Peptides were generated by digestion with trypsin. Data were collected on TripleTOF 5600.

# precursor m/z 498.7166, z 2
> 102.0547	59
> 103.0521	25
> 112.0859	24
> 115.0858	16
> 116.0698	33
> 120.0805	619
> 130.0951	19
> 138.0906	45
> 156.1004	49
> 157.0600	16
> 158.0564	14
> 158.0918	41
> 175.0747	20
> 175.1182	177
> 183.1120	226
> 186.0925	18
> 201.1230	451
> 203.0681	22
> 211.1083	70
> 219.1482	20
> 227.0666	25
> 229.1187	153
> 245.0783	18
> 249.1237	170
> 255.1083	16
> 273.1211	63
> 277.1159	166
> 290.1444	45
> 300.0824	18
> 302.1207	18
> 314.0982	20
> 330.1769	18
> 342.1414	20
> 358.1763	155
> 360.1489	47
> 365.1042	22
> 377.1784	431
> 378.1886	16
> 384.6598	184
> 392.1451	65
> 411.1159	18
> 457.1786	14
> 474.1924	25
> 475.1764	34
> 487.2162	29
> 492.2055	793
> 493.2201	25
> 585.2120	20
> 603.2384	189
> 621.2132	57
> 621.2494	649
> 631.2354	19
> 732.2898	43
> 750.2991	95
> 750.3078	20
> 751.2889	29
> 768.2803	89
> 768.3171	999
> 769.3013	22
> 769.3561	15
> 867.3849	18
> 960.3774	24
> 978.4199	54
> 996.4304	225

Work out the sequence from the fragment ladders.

The precursor ion (m/z 498.7166, charge 2+) has a neutral mass of 995.419 Da.

y ions in order from the C-terminus, measured from water plus a proton (19.018):
y1 175.1182: +156.1004 = R
y2 290.1444: +115.0262 = D
y3 377.1784: +87.0340 = S
y4 492.2055: +115.0271 = D
y5 621.2494: +129.0439 = E
y6 768.3171: +147.0677 = F
y7 867.3849: +99.0678 = V
Delta mass, final y ion to intact peptide (MH+): 129.04 = E

With a calculated mass of 995.420 Da, EVFEDSDR is the matched peptide.

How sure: high, 99%
Matched peaks: {"102.0547": "a1", "112.0859": "Imm-R-NH3", "120.0805": "Imm-F", "158.0918": "y1-NH3", "175.1182": "y1", "201.1230": "a2", "203.0681": "DS internal", "211.1083": "b2-H2O", "227.0666": "ED-H2O internal", "229.1187": "b2", "245.0783": "ED internal", "273.1211": "y2-NH3", "290.1444": "y2", "302.1207": "y5-H2O^2", "358.1763": "b3-H2O", "360.1489": "y3-NH3", "377.1784": "y3", "384.6598": "y6^2", "392.1451": "FED internal", "474.1924": "y4-H2O", "475.1764": "y4-NH3", "487.2162": "b4-H2O", "492.2055": "y4", "603.2384": "y5-H2O", "621.2494": "y5", "750.3078": "y6-H2O", "751.2889": "y6-NH3", "768.3171": "y6", "867.3849": "y7", "996.4304": "precursor"}